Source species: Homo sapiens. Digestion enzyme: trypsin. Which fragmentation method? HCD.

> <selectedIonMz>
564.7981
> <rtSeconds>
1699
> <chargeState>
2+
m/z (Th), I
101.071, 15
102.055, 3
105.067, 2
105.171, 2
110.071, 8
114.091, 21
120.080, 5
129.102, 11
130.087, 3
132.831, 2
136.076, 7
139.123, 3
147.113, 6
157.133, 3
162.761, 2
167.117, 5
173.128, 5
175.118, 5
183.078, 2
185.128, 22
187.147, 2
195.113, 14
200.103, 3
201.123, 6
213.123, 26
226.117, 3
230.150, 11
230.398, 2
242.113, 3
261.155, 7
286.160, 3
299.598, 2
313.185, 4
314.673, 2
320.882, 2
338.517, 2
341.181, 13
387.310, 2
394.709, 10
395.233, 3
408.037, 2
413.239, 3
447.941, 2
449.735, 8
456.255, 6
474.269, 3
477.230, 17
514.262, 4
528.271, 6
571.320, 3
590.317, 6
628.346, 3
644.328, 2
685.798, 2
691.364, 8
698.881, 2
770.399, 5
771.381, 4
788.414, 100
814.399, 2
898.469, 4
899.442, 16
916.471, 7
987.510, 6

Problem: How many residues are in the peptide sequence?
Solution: The peptide is 10 residues long.

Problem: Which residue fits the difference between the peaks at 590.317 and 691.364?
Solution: The observed gap, 101.047, agrees with the residue mass of threonine (T), 101.048.

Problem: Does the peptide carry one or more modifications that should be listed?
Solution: Yes (acetylation on the N-terminus).

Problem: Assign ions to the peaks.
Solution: 147.113 y1 +K, 261.155 y2 +N, 477.230 y4 +TD, 590.317 y5 +I, 691.364 y6 +T, 788.414 y7 +P, 394.709 y7 2+, 916.471 y8 +Q, 987.510 y9 +A, 213.123 b2 +(+42.01)-VA, 341.181 b3 +Q, 129.102 y1-H2O, 130.087 y1-NH3, 770.399 y7-H2O, 771.381 y7-NH3, 898.469 y8-H2O, 899.442 y8-NH3, 449.735 y8-H2O 2+, 195.113 b2-H2O, 114.091 a1, 185.128 a2, 313.185 a3, 200.103 internal-AQ, 226.117 internal-QP, 413.239 internal-PTIT, 101.071 immonium Q

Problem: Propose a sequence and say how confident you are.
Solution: (+42.01)-VAQPTITDNK
Probability: 99%

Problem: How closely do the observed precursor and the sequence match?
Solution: The mass error is -0.5 ppm, as the calculated m/z is 564.7984.

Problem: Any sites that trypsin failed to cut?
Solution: Missed sites: 0.